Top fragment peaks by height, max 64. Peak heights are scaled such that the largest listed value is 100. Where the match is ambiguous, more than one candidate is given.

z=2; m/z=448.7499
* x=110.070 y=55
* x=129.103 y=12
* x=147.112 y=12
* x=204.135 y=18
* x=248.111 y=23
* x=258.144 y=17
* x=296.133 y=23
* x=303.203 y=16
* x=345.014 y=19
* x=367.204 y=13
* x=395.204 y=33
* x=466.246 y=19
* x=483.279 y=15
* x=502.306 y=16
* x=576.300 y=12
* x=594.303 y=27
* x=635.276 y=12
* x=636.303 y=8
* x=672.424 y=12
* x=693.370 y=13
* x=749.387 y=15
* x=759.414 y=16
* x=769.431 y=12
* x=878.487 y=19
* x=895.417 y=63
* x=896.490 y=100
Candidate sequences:
* HSAVAQVGK (prob. 99%)
Formula: C38H65N13O12; Monoisotopic mass: 895.4876 Da; Precursor error: -2.6 ppm; Bond coverage: 8 of 8; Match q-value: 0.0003; Order taken from the database: none
Ion assignments: p 896.490 | imm(H) 110.070 | b4 395.204 | b6 594.303 | b3 296.133 | b5 466.246 | y2 204.135 | int(SAV) 258.144 | y3 303.203 | y5 502.306 | y8 759.414 | a4 367.204 | b7 693.370 | y1-H2O 129.103 | y1 147.112 | b6-H2O 576.300 | y7 672.424

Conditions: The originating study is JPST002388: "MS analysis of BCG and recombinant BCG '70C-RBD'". Sample details: organism: Mycobacterium bovis BCG; medium: Sauton medium; extract: SDS-PAGE gel band, in-gel trypsin digest. The sample was digested using trypsin. Instrument | TripleTOF 5600.